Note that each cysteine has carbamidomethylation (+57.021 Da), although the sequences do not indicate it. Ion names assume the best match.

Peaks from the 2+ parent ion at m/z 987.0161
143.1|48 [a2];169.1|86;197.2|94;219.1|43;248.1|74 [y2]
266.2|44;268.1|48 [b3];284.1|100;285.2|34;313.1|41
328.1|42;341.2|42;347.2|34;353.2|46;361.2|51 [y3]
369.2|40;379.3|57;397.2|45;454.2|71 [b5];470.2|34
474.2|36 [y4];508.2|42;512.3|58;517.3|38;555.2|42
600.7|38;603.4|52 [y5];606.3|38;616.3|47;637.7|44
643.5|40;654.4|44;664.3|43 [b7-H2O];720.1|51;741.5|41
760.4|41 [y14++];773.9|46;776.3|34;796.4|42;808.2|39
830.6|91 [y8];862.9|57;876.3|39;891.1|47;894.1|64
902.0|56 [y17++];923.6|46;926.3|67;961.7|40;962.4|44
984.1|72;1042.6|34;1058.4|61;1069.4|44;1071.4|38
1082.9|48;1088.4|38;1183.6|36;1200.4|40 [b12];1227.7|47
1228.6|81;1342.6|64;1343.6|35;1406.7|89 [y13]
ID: GIPVSLN(deam)GQEM(ox)GGIELITK
Conf.: 0.90
Alternatives: GIPVSLNGQ(deam)EM(ox)GGIELITK, probability 0.05
The site of the modification is ambiguous.
Mods: deamidation on N7 and oxidation on M11; Chemical formula: C85H145N21O30S; Mass error: -0.5 ppm; Intensity explained: 23%; Bond coverage: 10 of 18; Protein: Argininosuccinate synthase (argG, Q117P0); Protein's organism: Trichodesmium erythraeum; Residues the ladder does not order: G1-I2, V4-S5, N7-M11, G13-I14, T18-K19

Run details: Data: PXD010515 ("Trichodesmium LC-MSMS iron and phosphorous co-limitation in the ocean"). The sample analysed here came from Trichodesmium erythraeum IMS101. Recorded for this sample: strain: IMS101. The protein sample was treated with trypsin for digestion. Instrument used: Orbitrap Fusion. Low-resolution MS/MS; allow 0.5 m/z on fragment masses.